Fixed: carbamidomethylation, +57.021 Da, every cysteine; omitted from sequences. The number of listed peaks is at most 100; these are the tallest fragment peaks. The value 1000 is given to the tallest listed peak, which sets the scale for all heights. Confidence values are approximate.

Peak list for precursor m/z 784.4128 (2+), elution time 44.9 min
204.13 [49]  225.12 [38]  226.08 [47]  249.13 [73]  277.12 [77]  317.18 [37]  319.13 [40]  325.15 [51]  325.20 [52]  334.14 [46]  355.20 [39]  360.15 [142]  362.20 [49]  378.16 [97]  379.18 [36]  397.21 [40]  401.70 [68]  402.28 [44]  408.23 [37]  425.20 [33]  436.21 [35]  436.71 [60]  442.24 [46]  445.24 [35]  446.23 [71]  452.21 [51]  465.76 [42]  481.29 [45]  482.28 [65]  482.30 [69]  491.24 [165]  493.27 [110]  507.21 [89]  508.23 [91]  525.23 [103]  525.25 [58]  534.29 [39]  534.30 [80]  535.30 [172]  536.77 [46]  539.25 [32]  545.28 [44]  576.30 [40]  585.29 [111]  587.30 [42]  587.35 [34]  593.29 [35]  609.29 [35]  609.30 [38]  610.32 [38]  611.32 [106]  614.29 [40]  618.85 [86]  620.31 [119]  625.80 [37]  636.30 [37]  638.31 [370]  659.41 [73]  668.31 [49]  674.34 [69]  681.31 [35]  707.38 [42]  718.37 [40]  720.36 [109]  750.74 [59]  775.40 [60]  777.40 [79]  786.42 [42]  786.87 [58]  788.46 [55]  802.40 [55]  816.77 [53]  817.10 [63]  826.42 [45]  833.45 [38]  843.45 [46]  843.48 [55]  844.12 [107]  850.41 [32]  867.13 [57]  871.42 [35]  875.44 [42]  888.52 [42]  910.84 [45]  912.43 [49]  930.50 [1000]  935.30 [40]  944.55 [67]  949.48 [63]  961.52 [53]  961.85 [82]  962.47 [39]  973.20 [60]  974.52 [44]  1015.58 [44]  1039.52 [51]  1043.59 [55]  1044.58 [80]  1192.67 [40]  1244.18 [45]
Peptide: FETFLPIADYPVR [confident]
Mods: none
Calculated monoisotopic mass: 1566.8082 Da
Precursor error: +1.8 ppm
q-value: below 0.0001
Protein match: DUF2891 domain-containing protein (CCNA_01256, A0A0H3C6W9)
Organism: Caulobacter vibrioides
Measured neutral mass: 1566.811 Da
Stretches of unproven order: F1-E2, A8-D9, Y10-R13
Peak annotations: y(4) at 534.30 | y(6) at 720.36 | y(7) at 833.45 | y(8) at 930.50 | y(8)++ at 465.76 | y(9) at 1043.59 | b(2) at 277.12 | b(3) at 378.16 | b(4) at 525.23 | b(5) at 638.31 | y(7)-H2O++ at 408.23 | b(3)-H2O at 360.15 | b(5)-H2O at 620.31 | a(2) at 249.13 | a(5) at 610.32 | precursor-H2O++ at 775.40 | PIAD internal at 397.21

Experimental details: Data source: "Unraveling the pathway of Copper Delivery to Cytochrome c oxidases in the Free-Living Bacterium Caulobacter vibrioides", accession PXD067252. The origin of the sample is Caulobacter vibrioides NA1000. Recorded for this sample: strain: NA1000; material: whole cells. Protease for the digest: trypsin. The mass spectrometer was timsTOF Pro.